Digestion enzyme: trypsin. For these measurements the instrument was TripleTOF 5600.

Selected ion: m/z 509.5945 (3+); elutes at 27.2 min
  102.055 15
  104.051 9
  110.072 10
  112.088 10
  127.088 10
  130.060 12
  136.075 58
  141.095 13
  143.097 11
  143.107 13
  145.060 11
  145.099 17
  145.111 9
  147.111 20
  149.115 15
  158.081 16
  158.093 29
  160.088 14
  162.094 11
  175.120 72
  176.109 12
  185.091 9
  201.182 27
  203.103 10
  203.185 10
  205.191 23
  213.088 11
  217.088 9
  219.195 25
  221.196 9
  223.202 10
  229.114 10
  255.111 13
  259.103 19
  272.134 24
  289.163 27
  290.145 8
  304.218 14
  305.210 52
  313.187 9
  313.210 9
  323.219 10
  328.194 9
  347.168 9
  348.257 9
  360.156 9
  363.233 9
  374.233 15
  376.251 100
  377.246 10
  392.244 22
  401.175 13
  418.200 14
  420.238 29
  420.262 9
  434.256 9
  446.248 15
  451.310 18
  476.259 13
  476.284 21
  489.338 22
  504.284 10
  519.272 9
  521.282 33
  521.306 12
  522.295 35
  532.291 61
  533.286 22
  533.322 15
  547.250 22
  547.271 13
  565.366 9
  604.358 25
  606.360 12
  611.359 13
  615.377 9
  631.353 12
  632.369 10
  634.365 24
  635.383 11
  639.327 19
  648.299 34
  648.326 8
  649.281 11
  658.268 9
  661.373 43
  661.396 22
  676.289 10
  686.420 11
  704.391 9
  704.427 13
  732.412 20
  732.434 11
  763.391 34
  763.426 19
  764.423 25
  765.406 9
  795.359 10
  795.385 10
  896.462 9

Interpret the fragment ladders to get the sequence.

The neutral mass is 1525.762 Da for the 3+ precursor at m/z 509.5945.

The y ions, taken from the C-terminus, build up from water plus a proton (19.018):
y1 175.120: +156.102 = R
y2 289.163: +114.043 = N
y3 418.200: +129.037 = E
y4 547.250: +129.050 = E
y5 648.299: +101.049 = T
y6 795.359: +147.060 = F
MH+ minus the last y ion: 731.41 = an unresolved gap

Series: b; read from: N-terminus; start: a proton (1.007):
b1 376.251: +375.244 = A with the terminal +304.21
b2 489.338: +113.087 = L/I
b3 604.358: +115.020 = D
b4 661.373: +57.015 = G
b5 732.412: +71.039 = A

The peptide in the match is [+304.2054]-ALDGAFTEENR, at 1525.768 Da by calculation. Note that the steps do not separate L from I.

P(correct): 99%
Fragment assignments: 175.120 is y1; 289.163 is y2; 418.200 is y3; 547.250 is y4; 648.299 is y5; 795.359 is y6; 376.251 is b1; 489.338 is b2; 604.358 is b3; 661.373 is b4; 732.412 is b5; 158.093 is y1-NH3; 272.134 is y2-NH3; 401.175 is y3-NH3; 348.257 is a1; 704.427 is a5; 102.055 is imm E; 112.088 is imm R-NH3